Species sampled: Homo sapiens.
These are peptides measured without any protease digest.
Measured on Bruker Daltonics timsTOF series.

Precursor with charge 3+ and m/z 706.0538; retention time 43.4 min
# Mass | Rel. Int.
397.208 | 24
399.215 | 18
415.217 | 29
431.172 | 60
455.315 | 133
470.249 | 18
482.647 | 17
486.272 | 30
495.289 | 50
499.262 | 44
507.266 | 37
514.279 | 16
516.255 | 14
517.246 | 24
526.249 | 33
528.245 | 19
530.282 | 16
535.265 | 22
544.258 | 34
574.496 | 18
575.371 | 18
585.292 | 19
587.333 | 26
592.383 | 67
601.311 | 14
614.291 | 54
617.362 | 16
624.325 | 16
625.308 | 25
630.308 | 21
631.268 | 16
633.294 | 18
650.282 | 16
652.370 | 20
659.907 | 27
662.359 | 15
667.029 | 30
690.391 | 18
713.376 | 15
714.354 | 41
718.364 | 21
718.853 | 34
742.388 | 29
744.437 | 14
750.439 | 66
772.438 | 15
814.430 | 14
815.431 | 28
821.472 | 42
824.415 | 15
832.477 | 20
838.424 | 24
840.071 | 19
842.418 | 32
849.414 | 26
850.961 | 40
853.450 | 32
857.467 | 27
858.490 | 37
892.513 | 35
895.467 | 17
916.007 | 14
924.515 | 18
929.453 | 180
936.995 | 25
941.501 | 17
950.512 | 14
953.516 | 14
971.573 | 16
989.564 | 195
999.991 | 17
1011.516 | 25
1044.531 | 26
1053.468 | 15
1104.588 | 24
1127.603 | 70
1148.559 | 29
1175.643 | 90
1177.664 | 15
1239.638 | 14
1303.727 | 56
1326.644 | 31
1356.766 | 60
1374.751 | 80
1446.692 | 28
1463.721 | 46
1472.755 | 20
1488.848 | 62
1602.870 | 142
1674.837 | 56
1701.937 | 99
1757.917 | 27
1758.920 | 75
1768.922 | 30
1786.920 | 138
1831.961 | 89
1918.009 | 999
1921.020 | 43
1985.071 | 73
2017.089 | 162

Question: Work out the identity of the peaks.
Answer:
455.315  y(4)
592.383  y(5)
750.439  y(7)
821.472  y(8)
892.513  y(9)
989.564  y(10)
495.289  y(10)^2
1104.588  y(11)
1175.643  y(12)
1303.727  y(13)
652.370  y(13)^2
1374.751  y(14)
744.437  y(15)^2
1602.870  y(16)
1701.937  y(17)
916.007  y(18)^2
1918.009  y(19)
2017.089  y(20)
415.217  b(4)
514.279  b(5)
742.388  b(7)
941.501  b(9)
1127.603  b(11)
1758.920  b(18)
1985.071  b(20)
971.573  y(10)-18
486.272  y(10)-18^2
1356.766  y(14)-18
950.512  y(19)-18^2
397.208  b(4)-18
924.515  b(9)-17
399.215  internal VDIA
431.172  internal SEVD
535.265  internal PAAASH

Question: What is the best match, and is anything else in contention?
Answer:
#1 VVSEVDIAKADPAAASHPLLL - 99%

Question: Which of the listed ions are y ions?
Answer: y4, y5, y7, y8, y9, y10, y11, y12, y13, y14, y15, y16, y17, y18, y19 and y20.

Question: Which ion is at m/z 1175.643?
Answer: m/z: 1175.643 | Ion: y(12) | Description: the last 12 residues (ADPAAASHPLLL), charge 1+

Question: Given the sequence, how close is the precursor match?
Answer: Error -8.5 ppm vs. calculated m/z 706.0598.